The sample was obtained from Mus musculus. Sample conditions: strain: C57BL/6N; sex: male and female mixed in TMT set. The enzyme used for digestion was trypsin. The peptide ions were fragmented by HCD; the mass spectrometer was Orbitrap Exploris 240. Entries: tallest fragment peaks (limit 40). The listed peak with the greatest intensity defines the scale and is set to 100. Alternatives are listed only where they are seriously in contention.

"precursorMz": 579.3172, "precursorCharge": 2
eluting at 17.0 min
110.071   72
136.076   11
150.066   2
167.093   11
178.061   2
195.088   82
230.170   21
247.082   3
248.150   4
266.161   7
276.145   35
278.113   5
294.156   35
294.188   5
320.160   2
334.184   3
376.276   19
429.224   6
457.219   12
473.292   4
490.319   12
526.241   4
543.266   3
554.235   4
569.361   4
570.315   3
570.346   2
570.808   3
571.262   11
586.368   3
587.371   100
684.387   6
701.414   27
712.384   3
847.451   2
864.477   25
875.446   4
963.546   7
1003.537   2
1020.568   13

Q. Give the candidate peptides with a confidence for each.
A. HGVYNPNK(tmt) (99%)

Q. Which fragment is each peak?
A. 376.276 [y1]; 490.319 [y2]; 587.371 [y3]; 701.414 [y4]; 864.477 [y5]; 963.546 [y6]; 1020.568 [y7]; 195.088 [b2]; 294.156 [b3]; 457.219 [b4]; 571.262 [b5]; 473.292 [y2-NH3]; 569.361 [y3-H2O]; 570.346 [y3-NH3]; 684.387 [y4-NH3]; 847.451 [y5-NH3]; 1003.537 [y7-NH3]; 276.145 [b3-H2O]; 554.235 [b5-NH3]; 167.093 [a2]; 266.161 [a3]; 429.224 [a4]; 543.266 [a5]; 570.315 [precursor-H2O^2]; 570.808 [precursor-NH3^2]; 278.113 [int YN]; 320.160 [int GVY]; 110.071 [immonium H]; 136.076 [immonium Y]; 230.170 [intact tag]